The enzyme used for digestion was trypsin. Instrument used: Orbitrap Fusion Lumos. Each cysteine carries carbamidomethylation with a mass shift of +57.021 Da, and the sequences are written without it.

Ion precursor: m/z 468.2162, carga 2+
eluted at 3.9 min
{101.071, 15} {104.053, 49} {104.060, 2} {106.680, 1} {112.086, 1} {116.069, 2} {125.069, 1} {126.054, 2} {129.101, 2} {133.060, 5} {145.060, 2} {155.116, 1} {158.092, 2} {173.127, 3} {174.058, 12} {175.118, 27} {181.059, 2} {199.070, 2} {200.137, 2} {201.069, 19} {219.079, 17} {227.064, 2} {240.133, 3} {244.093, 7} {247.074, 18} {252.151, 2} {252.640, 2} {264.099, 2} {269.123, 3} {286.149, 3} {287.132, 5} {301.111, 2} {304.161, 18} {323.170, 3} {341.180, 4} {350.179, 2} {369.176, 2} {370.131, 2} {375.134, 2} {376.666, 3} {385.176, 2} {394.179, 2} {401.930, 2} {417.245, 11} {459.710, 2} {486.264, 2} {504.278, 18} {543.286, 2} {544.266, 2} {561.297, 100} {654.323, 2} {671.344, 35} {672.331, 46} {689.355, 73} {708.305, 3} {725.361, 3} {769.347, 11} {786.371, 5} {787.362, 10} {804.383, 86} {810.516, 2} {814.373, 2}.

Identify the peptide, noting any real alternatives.
MDQGSIER, high

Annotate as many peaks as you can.
101.071 → immonium Q
104.053 → immonium M
112.086 → immonium R-NH3
145.060 → GS internal
158.092 → y1-NH3
175.118 → y1
219.079 → a2
244.093 → DQ internal
247.074 → b2
252.640 → y4^2
286.149 → y2-H2O
287.132 → y2-NH3
301.111 → DQG internal
304.161 → y2
375.134 → b3
394.179 → y7-NH3^2
417.245 → y3
486.264 → y4-H2O
504.278 → y4
543.286 → y5-H2O
544.266 → y5-NH3
561.297 → y5
671.344 → y6-H2O
672.331 → y6-NH3
689.355 → y6
786.371 → y7-H2O
787.362 → y7-NH3
804.383 → y7

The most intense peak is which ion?
The m/z 561.297 peak is y5, meaning the last 5 residues (GSIER), charge 1+.

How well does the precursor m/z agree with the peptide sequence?
The deviation from the calculated m/z of 468.2162 is 0.0 ppm.